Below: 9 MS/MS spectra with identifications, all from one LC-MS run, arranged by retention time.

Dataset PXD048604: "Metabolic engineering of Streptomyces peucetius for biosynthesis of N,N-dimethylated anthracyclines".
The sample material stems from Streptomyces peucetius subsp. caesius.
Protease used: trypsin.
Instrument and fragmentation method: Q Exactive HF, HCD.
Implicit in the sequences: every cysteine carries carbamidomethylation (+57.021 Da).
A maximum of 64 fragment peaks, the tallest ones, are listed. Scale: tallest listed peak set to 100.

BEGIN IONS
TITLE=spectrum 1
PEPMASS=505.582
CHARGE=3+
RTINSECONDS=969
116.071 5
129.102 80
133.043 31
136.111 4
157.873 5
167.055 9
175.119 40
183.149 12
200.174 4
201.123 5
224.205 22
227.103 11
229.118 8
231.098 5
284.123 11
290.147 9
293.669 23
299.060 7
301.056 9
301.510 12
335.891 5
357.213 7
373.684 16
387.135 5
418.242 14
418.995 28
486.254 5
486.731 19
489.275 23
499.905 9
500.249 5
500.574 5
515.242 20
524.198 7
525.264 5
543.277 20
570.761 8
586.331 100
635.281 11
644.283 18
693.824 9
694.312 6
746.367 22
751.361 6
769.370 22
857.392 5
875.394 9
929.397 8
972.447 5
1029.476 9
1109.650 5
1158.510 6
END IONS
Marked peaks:
133.04 imm C(cam)
175.12 y1
200.17 a2
201.12 internal VE-CO
227.10 internal PE
229.12 internal VE
284.12 internal EGP
290.15 y2
293.67 y5 2+
357.21 b3
373.68 y6 2+
387.14 internal PEC
418.24 y3
486.25 b4
486.73 y8 2+
489.28 y4
499.91 prec-NH3 3+
515.24 y9 2+
525.26 b5-H2O
543.28 b5
570.76 y10-H2O 2+
586.33 y5
635.28 y11-H2O 2+
644.28 y11 2+
693.82 y12 2+
746.37 y6
751.36 b7-H2O
769.37 b7
857.39 y7-H2O
875.39 y7
929.40 b8
972.45 y8
1029.48 y9
1158.51 y10
Peptide matches:
1. KVEEGPECPAKDR, very strong
Explained intensity: 70%
Stretches of unproven order: none

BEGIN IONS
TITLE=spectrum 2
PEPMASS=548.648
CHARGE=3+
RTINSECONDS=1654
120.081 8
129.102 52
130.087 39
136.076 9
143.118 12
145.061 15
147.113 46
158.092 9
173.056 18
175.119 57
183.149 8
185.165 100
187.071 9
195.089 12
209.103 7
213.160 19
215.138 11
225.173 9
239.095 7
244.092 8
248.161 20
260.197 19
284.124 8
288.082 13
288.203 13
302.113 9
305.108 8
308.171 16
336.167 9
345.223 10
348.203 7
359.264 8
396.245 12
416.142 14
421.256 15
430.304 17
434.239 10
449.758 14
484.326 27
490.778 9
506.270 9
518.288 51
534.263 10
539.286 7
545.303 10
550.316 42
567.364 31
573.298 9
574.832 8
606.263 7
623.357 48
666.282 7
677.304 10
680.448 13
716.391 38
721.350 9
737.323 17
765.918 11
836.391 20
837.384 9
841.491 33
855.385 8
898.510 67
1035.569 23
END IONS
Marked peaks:
158.09 y1-NH3
175.12 y1
185.17 a2
187.07 internal GE
195.09 internal HG
213.16 b2
284.12 internal GEP
308.17 internal LHG
345.22 y3
348.20 internal PLH
449.76 y9 2+
518.29 y10 2+
545.30 y5
550.32 b11 2+
574.83 y11 2+
623.36 y12 2+
716.39 y14 2+
765.92 y15 2+
841.49 y8
898.51 y9
1035.57 y10
Peptide matches:
1. LVGEPLHGPAKAEAVR, very strong
Explained intensity: 49%
Stretches of unproven order: G3-E4, P9-K11, A12-E13, A14-V15

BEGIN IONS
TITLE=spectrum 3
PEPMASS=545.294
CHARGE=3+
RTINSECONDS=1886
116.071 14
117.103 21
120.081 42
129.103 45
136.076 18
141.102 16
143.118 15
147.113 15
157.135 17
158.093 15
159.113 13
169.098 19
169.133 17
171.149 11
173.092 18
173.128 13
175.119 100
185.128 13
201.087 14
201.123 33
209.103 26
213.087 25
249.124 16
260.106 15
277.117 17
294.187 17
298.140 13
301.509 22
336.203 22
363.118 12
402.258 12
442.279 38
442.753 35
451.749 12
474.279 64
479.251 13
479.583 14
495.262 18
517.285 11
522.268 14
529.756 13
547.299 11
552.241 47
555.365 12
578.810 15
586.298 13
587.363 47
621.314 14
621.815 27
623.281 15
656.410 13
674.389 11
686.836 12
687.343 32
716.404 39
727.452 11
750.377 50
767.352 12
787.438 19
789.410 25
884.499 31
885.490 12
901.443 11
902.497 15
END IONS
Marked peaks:
158.09 y1-NH3
171.15 a2
175.12 y1
294.19 y5 2+
298.14 internal PAE
336.20 b3
442.75 y8 2+
474.28 y4
479.25 y13 3+
479.58 y13 3+ isotope
522.27 b5
587.36 y5
716.40 y6
750.38 b7
787.44 y7
884.50 y8
Peptide matches:
1. VVHADIDPAEIGKNR, very strong
Explained intensity: 36%
Stretches of unproven order: A4-D5, I6-D7, G12-N14

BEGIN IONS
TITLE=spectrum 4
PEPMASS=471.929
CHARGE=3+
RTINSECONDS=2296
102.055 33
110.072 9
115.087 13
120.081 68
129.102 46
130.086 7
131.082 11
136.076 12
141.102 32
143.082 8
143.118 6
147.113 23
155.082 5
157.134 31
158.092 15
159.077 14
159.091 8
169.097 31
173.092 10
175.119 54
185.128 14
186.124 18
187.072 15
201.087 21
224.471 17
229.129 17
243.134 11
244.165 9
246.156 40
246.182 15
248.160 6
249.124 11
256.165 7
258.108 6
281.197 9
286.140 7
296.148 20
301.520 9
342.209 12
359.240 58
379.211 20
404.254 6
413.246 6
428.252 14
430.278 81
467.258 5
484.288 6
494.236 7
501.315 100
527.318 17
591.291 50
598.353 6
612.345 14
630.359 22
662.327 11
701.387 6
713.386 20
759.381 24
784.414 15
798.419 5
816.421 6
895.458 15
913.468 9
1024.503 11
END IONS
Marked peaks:
102.06 imm E
115.09 internal AA-CO
141.10 b3-H2O 2+
143.08 internal AA
157.13 internal AL-CO
158.09 y1-NH3
159.08 internal AD-CO
169.10 b2-NH3
173.09 internal AE-CO
175.12 y1
185.13 internal AL
186.12 b2
187.07 internal AD
201.09 internal AE
229.13 y2-NH3
243.13 internal LE
246.16 y2
256.17 internal AAL
258.11 internal ADA
281.20 b3-H2O
286.14 internal VAD
359.24 y3
413.25 y4-NH3
428.25 b4
430.28 y4
484.29 y5-NH3
501.32 y5
527.32 b5
598.35 b6
612.35 y6-H2O
630.36 y6
713.39 b7
784.41 b8
816.42 y8
895.46 b9-H2O
913.47 b9
Peptide matches:
1. GKLEVADAEAALAR, very strong
Explained intensity: 64%
Stretches of unproven order: G1-K2, L3-E4

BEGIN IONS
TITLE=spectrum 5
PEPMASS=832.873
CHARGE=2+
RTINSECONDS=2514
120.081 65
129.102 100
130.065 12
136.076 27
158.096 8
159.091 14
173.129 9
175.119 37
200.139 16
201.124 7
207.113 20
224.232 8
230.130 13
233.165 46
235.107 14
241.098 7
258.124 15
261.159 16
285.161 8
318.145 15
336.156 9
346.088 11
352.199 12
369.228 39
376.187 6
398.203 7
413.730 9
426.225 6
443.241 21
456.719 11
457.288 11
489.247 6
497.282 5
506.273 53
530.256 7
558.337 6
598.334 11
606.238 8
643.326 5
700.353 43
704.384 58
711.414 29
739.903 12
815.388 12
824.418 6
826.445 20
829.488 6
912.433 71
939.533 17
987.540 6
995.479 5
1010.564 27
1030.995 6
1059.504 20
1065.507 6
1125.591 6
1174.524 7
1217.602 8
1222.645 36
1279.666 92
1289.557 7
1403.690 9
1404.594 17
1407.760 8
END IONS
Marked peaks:
120.08 imm F
136.08 imm Y
158.10 y1-NH3
175.12 y1
233.17 a2
261.16 b2
346.09 internal DDD
376.19 b3
456.72 y8 2+
489.25 y4-NH3
506.27 y4
530.26 y9 2+
606.24 b5
643.33 y5
700.35 y6
815.39 y7
912.43 y8
1059.50 y9
1174.52 y10
1289.56 y11
1404.59 y12
Peptide matches:
1. FLDDDFPDGHPYAR, very strong
Explained intensity: 39%
Stretches of unproven order: F1-L2, P11-A13
Another precursor seems to contribute: AYTVAGAYASHWDDSAGTLTPGKR, charge 3, m/z 832.41; its peaks: b2 235.11, b3 336.16, y4 457.29, y5 558.34, y8 829.49, y13 1403.69

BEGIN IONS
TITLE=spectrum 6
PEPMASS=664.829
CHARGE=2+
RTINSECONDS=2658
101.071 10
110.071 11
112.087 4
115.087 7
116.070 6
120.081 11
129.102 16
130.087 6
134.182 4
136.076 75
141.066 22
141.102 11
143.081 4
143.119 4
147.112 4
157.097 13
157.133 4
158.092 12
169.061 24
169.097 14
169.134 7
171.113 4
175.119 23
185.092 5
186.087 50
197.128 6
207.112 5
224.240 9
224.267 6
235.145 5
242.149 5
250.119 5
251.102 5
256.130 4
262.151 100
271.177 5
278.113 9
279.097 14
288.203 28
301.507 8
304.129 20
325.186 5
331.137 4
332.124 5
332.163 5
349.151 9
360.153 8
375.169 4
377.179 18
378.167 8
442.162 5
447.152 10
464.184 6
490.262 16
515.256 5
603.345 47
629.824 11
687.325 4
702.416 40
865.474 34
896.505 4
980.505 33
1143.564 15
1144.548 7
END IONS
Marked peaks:
112.09 imm R-NH3
136.08 imm Y
158.09 a2
169.06 b2-NH3
175.12 y1
186.09 b2
250.12 internal NY-CO
251.10 internal YD-CO
262.15 y2
278.11 internal NY
279.10 internal YD
331.14 b3-H2O
332.12 b3-NH3
349.15 b3
360.15 y3-NH3
377.18 y3
378.17 internal DYV
442.16 internal YDY
447.15 b4-NH3
490.26 y4
603.35 y5
702.42 y6
865.47 y7
980.51 y8
1143.56 y9
Peptide matches:
1. ANYDYVLIDSR, very strong
Explained intensity: 65%
Stretches of unproven order: A1-N2

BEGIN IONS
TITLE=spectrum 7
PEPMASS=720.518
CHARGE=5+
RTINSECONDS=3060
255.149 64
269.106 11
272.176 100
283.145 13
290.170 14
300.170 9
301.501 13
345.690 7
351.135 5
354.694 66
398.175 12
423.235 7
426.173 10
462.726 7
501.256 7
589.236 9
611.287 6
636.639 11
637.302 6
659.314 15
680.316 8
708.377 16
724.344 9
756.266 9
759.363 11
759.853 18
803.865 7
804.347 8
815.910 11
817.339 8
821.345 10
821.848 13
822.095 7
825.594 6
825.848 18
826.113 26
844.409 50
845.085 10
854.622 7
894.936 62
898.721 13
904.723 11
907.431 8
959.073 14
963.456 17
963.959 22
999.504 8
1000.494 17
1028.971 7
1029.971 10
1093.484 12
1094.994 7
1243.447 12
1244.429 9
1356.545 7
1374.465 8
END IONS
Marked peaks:
269.11 internal MH
272.18 a2
290.17 y4 2+
300.17 b2
345.69 y5-H2O 2+
354.69 y5 2+
423.24 y3
426.17 internal SSNH
462.73 y7 2+
659.31 y10 2+
708.38 y5
759.36 y12 2+
815.91 y13 2+
844.41 y14 2+
894.94 y15 2+
907.43 y7-NH3
963.46 y16 2+
963.96 y16 2+ isotope
1028.97 y17 2+
1093.48 y18 2+
Peptide matches:
1. WISSNHYDCSYEMHTGLAEMYVTDERFTR, strong
Explained intensity: 52%
Stretches of unproven order: W1-I2, S3-Y11, A18-E19, M20-V22, T23-D24, F27-R29

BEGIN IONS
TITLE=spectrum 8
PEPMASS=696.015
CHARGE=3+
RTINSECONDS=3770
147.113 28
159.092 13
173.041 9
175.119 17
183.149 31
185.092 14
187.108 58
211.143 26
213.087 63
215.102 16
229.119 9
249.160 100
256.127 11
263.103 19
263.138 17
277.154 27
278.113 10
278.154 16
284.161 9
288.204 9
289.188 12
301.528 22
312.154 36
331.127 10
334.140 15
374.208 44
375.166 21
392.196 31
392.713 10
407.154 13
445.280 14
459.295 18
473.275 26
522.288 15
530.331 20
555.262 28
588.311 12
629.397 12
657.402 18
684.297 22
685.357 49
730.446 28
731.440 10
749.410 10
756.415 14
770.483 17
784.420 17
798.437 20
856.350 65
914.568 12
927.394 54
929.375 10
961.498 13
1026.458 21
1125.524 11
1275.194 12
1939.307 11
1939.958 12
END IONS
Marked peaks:
147.11 y1
183.15 internal LP-CO
185.09 internal PD-CO
187.11 internal DV-CO
211.14 internal LP
213.09 internal PD
215.10 internal DV
249.16 a2
263.14 internal YV
277.15 b2
278.11 internal YN
278.15 y2
312.15 internal PDV
334.14 y5-NH3 2+
374.21 b3
375.17 y3-NH3
392.20 y3
407.15 internal EYN
473.28 internal VPIY
555.26 y4
684.30 y5
685.36 b6
798.44 b7
856.35 y7
927.39 y8
961.50 b8
1026.46 y9
1125.52 y10
Peptide matches:
1. YLPDVPIYVVAGDEYNMK, very strong
Explained intensity: 68%
Stretches of unproven order: Y1-L2, D4-P6, G12-D13

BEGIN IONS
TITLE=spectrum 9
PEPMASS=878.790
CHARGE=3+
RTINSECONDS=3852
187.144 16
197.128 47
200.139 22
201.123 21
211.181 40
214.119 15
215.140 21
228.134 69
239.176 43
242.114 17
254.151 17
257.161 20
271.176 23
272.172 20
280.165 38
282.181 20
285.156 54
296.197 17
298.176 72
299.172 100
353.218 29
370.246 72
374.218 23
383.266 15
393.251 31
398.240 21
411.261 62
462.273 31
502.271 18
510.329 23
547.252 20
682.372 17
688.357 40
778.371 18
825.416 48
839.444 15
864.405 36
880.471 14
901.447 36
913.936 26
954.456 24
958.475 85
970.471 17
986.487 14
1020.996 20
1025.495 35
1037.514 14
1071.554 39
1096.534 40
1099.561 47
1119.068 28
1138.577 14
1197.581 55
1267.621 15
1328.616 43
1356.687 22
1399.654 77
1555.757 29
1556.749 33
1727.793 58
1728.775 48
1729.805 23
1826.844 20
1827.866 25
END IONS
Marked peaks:
200.14 a3
214.12 internal VGG
228.13 b3
257.16 a4
280.17 internal PVT-H2O
285.16 b4
298.18 internal PVT
370.25 a5
374.22 y4
398.24 b5
411.26 internal LPVT
502.27 y5
510.33 internal PVTLV
688.36 y6
778.37 y15 2+
825.42 y7
864.41 y17 2+
913.94 y18 2+
954.46 y8
970.47 y19 2+
1021.00 y20 2+
1025.50 y9
1096.53 y10
1119.07 y22 2+
1197.58 y11
1328.62 y12
1399.65 y13
1555.76 y15
1556.75 y15 isotope
1727.79 y17
1826.84 y18
Peptide matches:
1. AVGGLPVTLVGDGVAMTAAEHWQGAAR, very strong
Explained intensity: 55%
Stretches of unproven order: A1-G3, P6-V7, G11-D12, G13-V14, G24-R27